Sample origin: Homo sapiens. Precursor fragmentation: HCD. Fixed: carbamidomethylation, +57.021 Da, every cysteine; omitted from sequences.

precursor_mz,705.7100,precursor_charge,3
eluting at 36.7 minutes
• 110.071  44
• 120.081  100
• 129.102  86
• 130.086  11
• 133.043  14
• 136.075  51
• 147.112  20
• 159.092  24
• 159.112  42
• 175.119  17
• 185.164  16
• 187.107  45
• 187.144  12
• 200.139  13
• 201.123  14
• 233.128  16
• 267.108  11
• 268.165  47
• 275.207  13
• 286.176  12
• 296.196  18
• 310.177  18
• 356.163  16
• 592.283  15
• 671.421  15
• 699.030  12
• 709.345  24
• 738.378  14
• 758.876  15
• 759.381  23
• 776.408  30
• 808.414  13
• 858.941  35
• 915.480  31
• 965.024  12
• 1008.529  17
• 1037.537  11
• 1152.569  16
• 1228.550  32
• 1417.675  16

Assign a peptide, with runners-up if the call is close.
VSVLTVVHQDWLNGKEYK
ID confidence: 0.99
Competing matches: nothing close

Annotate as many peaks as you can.
110.071 (Imm-H), 129.102 (y1-18), 130.086 (y1-17), 136.075 (Imm-Y), 147.112 (y1), 159.092 (Imm-W), 159.112 (a2), 187.107 (b2), 201.123 (internal TV), 268.165 (b3-18), 286.176 (b3), 310.177 (y2), 709.345 (y11^2), 738.378 (y6), 758.876 (y12^2), 759.381 (y12^2 13C), 808.414 (y13^2), 858.941 (y14^2), 915.480 (y15^2), 1008.529 (y17^2), 1037.537 (y8), 1152.569 (y9), 1417.675 (y11)

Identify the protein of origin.
Immunoglobulin heavy constant gamma 2 (IGHG2, P01859), residues 182 to 199.

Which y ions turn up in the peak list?
y1, y2, y6, y8, y9, y11, y12, y13, y14, y15 and y17.

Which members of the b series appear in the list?
b2 and b3.

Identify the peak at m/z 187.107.
m/z 187.107 is due to b2, that is, the first 2 residues (VS), charge 1+.